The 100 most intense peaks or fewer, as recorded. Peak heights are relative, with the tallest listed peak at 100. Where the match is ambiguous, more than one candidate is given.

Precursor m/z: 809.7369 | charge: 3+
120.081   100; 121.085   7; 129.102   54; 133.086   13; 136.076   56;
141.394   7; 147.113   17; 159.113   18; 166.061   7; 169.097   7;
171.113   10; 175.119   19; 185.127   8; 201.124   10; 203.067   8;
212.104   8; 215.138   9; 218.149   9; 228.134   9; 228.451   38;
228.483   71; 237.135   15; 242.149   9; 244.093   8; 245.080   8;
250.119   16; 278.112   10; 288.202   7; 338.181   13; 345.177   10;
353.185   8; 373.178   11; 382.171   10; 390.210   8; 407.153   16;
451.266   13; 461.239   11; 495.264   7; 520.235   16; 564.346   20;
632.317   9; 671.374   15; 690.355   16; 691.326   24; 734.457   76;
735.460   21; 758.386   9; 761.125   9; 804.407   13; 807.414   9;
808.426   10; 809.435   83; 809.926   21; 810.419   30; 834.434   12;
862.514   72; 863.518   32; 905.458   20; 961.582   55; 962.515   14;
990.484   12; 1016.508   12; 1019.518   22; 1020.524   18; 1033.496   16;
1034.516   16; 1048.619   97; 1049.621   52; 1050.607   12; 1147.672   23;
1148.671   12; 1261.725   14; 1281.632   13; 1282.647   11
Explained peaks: y1-H2O = 129.102, Y immonium = 136.076, y1 = 147.113, a2 = 250.119, b2 = 278.112, y3-NH3 = 373.178, b3 = 407.153, y4 = 461.239, b4 = 520.235, y6 = 691.326, y7 = 804.407, y8 = 905.458, y9-NH3 = 1016.508, b8-H2O = 1019.518, b8-H2O 13C = 1020.524, y9 = 1033.496
Possible peptides:
#1 NYELIQYLDEIQTLTEANEK [0.90]
Modified residues: none | Chemical formula: C107H167N25O39 | Error: +1.5 ppm | Matched intensity: 21% | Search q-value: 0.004 | Protein: Centrosomal protein of 290 kDa (CEP290, O15078) | Protein positions: 212-231 | Species: Homo sapiens | Residues whose order the peaks leave open: N1-Y2, I5-I11, T15-E16, A17-E19
Another precursor seems to contribute: SDGIKGLYQGFNVSVQGIIIYR/3 at m/z 809.77, with y1 = 175.119, b2 = 203.067, y2 = 338.181, y3 = 451.266, y4 = 564.346, b7 = 671.374, y6 = 734.457, b8 = 834.434, y7 = 862.514, y8 = 961.582, y10 = 1147.672, y11 = 1261.725

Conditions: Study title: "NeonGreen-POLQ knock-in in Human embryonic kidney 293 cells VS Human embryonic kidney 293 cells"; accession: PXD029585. Source organism: Homo sapiens. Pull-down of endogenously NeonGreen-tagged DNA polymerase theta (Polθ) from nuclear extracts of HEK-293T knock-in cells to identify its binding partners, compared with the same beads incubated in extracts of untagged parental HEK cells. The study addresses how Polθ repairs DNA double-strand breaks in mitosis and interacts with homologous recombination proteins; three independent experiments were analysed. Conditions of this sample: strain: HEK-293T; material: nuclear extract; extract: mNeonGreen-Trap immunoprecipitation. The protease here was trypsin. Fragmentation by HCD; spectra measured on Orbitrap Exploris 480.